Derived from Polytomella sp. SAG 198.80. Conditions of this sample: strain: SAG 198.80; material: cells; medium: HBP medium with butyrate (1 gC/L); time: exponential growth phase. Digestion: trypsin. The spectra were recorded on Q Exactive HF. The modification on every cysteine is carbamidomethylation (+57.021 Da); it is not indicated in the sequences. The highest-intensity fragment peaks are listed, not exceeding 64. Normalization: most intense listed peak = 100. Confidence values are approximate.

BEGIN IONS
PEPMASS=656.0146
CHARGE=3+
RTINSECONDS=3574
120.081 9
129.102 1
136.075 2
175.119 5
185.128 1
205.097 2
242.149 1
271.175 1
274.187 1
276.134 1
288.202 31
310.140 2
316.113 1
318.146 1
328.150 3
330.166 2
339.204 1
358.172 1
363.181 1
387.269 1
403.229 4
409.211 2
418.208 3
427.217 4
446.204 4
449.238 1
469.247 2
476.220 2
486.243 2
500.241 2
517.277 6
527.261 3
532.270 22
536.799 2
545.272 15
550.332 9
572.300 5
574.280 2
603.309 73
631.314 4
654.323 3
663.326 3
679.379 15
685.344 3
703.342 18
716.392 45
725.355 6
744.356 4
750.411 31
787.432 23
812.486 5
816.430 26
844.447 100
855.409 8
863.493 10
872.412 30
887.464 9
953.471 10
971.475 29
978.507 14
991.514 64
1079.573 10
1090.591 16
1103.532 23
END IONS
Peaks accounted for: 136.075 (imm Y); 175.119 (y1); 274.187 (y2); 330.166 (int. TDL); 387.269 (y3); 486.243 (b10-NH3²⁺); 550.332 (y4); 572.300 (b6); 679.379 (y5); 703.342 (b7); 750.411 (y6); 816.430 (b8); 863.493 (y7); 887.464 (b9); 971.475 (b10-NH3); 978.507 (y8); 1079.573 (y9); 1103.532 (b11)
Top hit: KGLSADMLATDLAEYLVR
ID confidence: firm
Bonds covered: 12 of 17; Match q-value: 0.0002; Protein match: argininosuccinate lyase (PPAR00522_LOCUS21119, A0A7S0VKC7); Protein positions: 401-418; Measured neutral mass: 1965.022 Da; Residues whose order the peaks leave open: K1-D6